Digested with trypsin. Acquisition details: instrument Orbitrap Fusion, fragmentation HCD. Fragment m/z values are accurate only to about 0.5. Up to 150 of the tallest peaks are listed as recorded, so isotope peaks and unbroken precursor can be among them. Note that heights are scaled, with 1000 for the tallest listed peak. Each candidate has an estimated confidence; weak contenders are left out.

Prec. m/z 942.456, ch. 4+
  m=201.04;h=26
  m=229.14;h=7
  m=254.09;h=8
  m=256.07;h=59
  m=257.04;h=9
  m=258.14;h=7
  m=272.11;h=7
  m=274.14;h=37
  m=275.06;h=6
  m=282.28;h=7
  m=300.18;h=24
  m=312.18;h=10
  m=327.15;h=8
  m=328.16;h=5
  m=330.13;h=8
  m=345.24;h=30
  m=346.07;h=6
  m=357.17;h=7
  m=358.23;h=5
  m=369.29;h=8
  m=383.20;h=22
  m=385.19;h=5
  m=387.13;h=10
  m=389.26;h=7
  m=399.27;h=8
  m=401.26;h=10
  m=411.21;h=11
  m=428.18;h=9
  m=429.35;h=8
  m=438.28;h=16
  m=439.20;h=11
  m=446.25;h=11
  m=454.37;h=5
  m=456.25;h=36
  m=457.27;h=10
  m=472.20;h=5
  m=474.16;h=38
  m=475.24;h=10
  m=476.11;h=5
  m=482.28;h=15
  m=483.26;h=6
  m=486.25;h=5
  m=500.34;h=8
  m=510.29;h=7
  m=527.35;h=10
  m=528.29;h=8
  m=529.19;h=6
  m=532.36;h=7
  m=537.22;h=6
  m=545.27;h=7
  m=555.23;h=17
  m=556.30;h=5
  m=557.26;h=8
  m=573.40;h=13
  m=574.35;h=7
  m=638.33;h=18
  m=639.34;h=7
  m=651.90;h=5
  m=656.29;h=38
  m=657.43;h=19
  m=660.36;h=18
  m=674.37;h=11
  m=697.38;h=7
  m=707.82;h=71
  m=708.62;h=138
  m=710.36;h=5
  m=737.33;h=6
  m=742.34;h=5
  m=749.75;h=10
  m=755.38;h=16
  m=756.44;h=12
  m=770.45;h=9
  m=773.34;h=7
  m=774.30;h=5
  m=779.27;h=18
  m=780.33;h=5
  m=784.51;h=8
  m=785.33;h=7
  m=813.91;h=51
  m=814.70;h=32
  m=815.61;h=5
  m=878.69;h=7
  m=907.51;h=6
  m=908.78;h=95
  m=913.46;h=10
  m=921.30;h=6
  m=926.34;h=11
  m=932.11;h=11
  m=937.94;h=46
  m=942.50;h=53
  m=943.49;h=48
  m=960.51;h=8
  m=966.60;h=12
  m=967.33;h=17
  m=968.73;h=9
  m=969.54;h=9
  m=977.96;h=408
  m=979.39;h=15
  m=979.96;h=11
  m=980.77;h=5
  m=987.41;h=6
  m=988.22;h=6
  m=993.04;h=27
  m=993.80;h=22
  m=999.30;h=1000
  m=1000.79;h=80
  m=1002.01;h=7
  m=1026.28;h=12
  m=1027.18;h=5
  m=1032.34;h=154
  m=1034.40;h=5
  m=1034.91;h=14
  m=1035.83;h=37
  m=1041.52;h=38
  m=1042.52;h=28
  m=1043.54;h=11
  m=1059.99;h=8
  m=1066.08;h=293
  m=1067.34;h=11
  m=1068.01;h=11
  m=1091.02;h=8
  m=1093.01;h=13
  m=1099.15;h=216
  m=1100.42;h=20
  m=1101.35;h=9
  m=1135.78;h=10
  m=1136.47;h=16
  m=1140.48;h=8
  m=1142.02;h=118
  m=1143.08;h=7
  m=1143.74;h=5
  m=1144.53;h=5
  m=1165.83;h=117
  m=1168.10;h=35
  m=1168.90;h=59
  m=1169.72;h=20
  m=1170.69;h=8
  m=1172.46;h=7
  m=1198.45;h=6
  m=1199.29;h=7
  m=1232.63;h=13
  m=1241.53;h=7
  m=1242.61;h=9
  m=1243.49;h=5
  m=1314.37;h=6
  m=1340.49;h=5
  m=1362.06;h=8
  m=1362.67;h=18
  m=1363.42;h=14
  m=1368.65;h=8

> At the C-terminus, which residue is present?
Arginine (R).

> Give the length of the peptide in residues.
It has 35 residues.

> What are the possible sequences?
SSVAEVTVPSSPYKHEDPTEPDSREEESPALGAIR (confident)

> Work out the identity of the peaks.
813.91 y15++, 977.96 y18++, 908.78 y24+++, 999.30 y27+++, 1142.02 y31+++, 274.14 b3, 345.24 b4, 474.16 b5, 256.07 b3-H2O, 456.25 b5-H2O, 656.29 b7-H2O, 457.27 b5-H2O isotope, 475.24 b5 isotope, 657.43 b7-H2O isotope

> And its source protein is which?
Brefeldin A-inhibited guanine nucleotide-exchange protein 5 (BIG5, F4IXW2), residues 1504 to 1538 (not unique: other genes encoding it, 4).

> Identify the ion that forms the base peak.
Peak at m/z 999.30, assigned y27+++: the last 27 residues (PSSPYKHEDPTEPDSREEESPALGAIR), charge 3+.

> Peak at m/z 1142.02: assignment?
The peak at m/z 1142.02 comes from y31+++, that is, the last 31 residues (EVTVPSSPYKHEDPTEPDSREEESPALGAIR), charge 3+.